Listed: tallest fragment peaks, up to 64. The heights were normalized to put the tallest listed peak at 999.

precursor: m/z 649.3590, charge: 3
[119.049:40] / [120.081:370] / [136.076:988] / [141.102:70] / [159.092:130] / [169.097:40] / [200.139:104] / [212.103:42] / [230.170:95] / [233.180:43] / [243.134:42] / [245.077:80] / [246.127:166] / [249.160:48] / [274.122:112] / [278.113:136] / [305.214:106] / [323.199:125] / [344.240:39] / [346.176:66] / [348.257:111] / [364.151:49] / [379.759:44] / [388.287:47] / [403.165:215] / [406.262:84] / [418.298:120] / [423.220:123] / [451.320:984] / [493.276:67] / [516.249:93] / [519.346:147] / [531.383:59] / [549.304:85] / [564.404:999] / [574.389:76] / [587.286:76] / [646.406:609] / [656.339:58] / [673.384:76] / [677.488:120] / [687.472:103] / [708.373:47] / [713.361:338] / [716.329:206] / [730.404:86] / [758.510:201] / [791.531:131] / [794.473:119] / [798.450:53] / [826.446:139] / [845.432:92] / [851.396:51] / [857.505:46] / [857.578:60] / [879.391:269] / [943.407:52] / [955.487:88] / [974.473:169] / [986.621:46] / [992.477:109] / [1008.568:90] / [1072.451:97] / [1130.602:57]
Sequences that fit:
1. C[Carbamidomethyl]LELAEYLYNIIK[TMTpro]: confident, 99%
Modified residues: carbamidomethylation on C1 and a TMTpro tag on K13; Elemental formula: C84[13C]7H145N17[15N]2O25S; Calculated mass: 1945.0555 Da; Matched intensity: 52%; Backbone bonds with an ion: 11 of 12; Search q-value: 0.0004; Protein match: Glutamate decarboxylase 2 (Gad2, Q05683); Species: Rattus norvegicus; Neutral mass: 1945.055 Da
Fragment assignments: 451.320 -> y(1), 564.404 -> y(2), 677.488 -> y(3), 791.531 -> y(4), 274.122 -> b(2), 403.165 -> b(3), 516.249 -> b(4), 587.286 -> b(5), 716.329 -> b(6), 879.391 -> b(7), 992.477 -> b(8), 974.473 -> b(8)-H2O, 246.127 -> a(2), 851.396 -> a(7), 243.134 -> int(LE), 278.113 -> int(YN), 364.151 -> int(AEY), 136.076 -> Y immonium, 305.214 -> intact tag

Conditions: Source organism: Rattus norvegicus. The sample: material: hippocampus; time: young adult (8 weeks old at start); tmt mix: ethanol gavage and water gavage rats; fraction: 8. Proteolytic enzyme: trypsin. Spectrometer: Q Exactive HF.